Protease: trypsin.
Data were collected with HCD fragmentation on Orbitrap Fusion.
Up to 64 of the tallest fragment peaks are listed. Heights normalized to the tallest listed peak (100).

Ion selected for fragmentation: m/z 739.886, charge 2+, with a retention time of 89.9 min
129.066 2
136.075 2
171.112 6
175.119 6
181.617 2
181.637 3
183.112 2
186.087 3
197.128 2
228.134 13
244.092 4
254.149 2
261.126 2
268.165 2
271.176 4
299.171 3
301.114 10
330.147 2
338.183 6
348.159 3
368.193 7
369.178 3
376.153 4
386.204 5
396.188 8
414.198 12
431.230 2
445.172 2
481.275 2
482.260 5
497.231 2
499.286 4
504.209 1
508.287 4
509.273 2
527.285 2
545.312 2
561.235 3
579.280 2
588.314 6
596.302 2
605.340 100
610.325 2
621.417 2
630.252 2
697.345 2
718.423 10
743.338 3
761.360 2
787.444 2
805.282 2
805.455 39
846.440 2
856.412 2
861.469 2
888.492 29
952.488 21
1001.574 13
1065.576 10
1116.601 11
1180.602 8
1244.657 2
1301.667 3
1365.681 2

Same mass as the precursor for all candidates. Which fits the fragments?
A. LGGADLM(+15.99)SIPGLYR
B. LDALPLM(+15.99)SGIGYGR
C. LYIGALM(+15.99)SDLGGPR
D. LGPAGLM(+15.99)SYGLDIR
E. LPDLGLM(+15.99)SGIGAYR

Candidate A. Matched b and y ions by option: 15 for A, 3 for B, 2 for C, 4 for D and 3 for E.

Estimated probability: 0.99
Labelled peaks: 129.066 (GA internal), 136.075 (immonium Y), 171.112 (b2), 175.119 (y1), 186.087 (GGA internal), 228.134 (b3), 244.092 (GAD internal), 261.126 (LM(+15.99) internal), 268.165 (IPG internal), 271.176 (a4), 299.171 (b4), 301.114 (GGAD internal), 330.147 (LM(+15.99)S-H2O internal), 338.183 (y2), 348.159 (LM(+15.99)S internal), 376.153 (DLM(+15.99) internal), 386.204 (a5), 396.188 (b5-H2O), 414.198 (b5), 431.230 (PGLY internal), 499.286 (a6), 508.287 (y4), 509.273 (b6-H2O), 527.285 (b6), 588.314 (y5-NH3), 605.340 (y5), 718.423 (y6), 743.338 (b8-H2O), 787.444 (y7-H2O), 805.455 (y7), 888.492 (y8-CH4SO), 952.488 (y8), 1001.574 (y9-CH4SO), 1065.576 (y9), 1116.601 (y10-CH4SO), 1180.602 (y10), 1244.657 (y12-CH4SO), 1365.681 (y13)